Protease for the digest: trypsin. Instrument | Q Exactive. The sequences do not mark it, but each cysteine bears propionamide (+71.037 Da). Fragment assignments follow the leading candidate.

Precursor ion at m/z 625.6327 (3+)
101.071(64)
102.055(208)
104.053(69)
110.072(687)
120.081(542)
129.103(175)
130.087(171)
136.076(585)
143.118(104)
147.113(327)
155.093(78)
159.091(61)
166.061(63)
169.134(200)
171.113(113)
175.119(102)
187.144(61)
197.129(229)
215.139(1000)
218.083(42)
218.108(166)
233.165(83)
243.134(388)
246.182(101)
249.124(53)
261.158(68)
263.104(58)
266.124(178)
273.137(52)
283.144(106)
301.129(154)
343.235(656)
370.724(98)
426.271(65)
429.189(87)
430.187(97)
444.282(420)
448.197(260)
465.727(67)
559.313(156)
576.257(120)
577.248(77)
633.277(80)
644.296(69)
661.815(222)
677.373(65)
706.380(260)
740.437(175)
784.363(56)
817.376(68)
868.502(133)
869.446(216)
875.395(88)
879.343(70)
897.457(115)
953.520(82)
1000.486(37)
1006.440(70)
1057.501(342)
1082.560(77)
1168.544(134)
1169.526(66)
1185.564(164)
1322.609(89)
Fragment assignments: a2 (215.139) | imm H (110.072) | y3 (343.235) | imm Y (136.076) | imm F (120.081) | y4 (444.282) | b2 (243.134) | y9 (1057.501) | y1 (147.113) | FYH internal (448.197) | y6 (706.380) | PV internal (197.129) | y11^2+ (661.815) | y7 (869.446) | imm E (102.055) | PV-CO internal (169.134) | HQ internal (266.124) | y1-H2O (129.103) | y1-NH3 (130.087) | y10 (1185.564) | y5 (559.313) | YH internal (301.129) | y10-NH3 (1168.544) | b9-H2O^2+ (576.257) | y2 (246.182) | y11 (1322.609) | b7 (875.395) | YHQ internal (429.189) | b8 (1006.440) | imm M (104.053) | b9 (1169.526) | y4-H2O (426.271) | imm Q (101.071) | FD internal (263.104) | YH-CO internal (273.137) | y8 (1000.486)
Best hit: LEFYHQGMYFDTPVK
Confidence: 0.99
Precursor mass error: +2.9 ppm | Bond coverage: 12 of 14 | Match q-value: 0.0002